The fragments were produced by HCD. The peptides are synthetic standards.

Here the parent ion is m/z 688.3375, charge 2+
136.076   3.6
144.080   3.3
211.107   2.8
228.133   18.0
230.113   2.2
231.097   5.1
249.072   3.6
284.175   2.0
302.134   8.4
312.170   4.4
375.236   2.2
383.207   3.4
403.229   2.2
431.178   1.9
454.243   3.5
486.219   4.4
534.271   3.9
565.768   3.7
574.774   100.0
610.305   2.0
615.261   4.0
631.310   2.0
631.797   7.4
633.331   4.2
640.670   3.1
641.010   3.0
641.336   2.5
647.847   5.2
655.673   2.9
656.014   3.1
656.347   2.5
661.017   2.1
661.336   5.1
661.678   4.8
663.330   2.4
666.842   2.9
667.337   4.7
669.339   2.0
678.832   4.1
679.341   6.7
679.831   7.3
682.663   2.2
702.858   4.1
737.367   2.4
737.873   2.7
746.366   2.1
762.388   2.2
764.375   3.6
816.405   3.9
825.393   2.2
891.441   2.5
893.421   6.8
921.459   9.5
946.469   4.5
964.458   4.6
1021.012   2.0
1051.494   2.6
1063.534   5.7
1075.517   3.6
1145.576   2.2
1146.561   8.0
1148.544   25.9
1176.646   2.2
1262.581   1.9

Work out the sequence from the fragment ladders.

Charge 2+ and m/z 688.3375 put the neutral mass of the precursor at 1374.660 Da.

y series, read from the C-terminus, beginning at water plus a proton (19.018):
y? 403.229: +384.211 = a stretch of undetermined residues
y? 534.271: +131.042 = M
y? 633.331: +99.060 = V
y? 764.375: +131.044 = M
y? 893.421: +129.046 = E
y? 964.458: +71.037 = A
y? 1051.494: +87.036 = S
y? 1148.544: +97.050 = P
y? 1262.581: +114.037 = N
From the last y ion to the intact peptide (MH+): 113.09 = L/I

These singly charged ions give only part of the sequence: LNPSAEMVM<384.211>. Mass does not tell L from I, so L stands for either.

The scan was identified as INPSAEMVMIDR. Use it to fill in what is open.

384.211: IDR, 384.212 by calculation
Calculated mass 1374.664 Da; observed 1374.660 Da.

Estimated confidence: confident, 99%
Ions assigned: 211.107: b2-NH3 | 228.133: b2 | 403.229: y3 | 534.271: y4 | 565.768: y10-H2O++ | 574.774: y10++ | 631.797: y11++ | 633.331: y5 | 679.341: precursor-H2O++ | 679.831: precursor-NH3++ | 746.366: y6-H2O | 764.375: y6 | 893.421: y7 | 964.458: y8 | 1051.494: y9 | 1148.544: y10 | 1262.581: y11